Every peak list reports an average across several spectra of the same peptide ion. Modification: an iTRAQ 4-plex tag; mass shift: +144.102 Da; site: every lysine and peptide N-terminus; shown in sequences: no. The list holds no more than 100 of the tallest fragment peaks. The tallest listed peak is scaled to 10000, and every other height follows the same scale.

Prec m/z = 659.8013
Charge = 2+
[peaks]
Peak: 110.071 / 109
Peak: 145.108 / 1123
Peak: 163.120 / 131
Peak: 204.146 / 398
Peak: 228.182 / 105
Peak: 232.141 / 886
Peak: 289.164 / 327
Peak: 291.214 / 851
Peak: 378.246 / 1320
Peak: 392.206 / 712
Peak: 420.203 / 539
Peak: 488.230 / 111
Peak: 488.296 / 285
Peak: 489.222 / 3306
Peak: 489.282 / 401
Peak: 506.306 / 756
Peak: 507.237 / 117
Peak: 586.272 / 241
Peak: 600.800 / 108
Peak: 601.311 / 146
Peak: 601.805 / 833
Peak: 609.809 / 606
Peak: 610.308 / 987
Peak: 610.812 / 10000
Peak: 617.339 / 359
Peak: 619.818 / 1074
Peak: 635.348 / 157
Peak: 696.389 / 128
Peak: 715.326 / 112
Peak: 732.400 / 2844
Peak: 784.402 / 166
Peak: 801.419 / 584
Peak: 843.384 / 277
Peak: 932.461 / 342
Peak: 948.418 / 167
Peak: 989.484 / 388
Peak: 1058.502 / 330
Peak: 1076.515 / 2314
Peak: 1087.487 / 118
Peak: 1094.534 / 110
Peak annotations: cleaved tag at 145.108; a1 at 204.146; b1 at 232.141; b2 at 289.164; y1 at 291.214; y2 at 378.246; a3 at 392.206; b3 at 420.203; y3-H2O at 488.296; b4-H3PO4 at 489.222; y3-NH3 at 489.282; y3 at 506.306; b5-H3PO4 at 586.272; prec-H3PO4++ at 610.812; y4-H2O at 617.339; y4 at 635.348; b6-H3PO4 at 715.326; y5 at 732.400; y6-H3PO4 at 801.419; b7-H3PO4 at 843.384; y7-H3PO4 at 932.461; y8-H3PO4 at 989.484
Rank 1: SGMS[Phospho]PEQSK 99%
Theoretical neutral mass: 1317.5880 Da | Backbone bonds with an ion: 8 of 8 | Protein: Serine/arginine repetitive matrix protein 2 (Srrm2, Q8BTI8) | Protein positions: 1094-1102 | Species: Mus musculus | Order taken from the database: none

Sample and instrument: Taxon: Mus musculus. Fragmentation was done with HCD.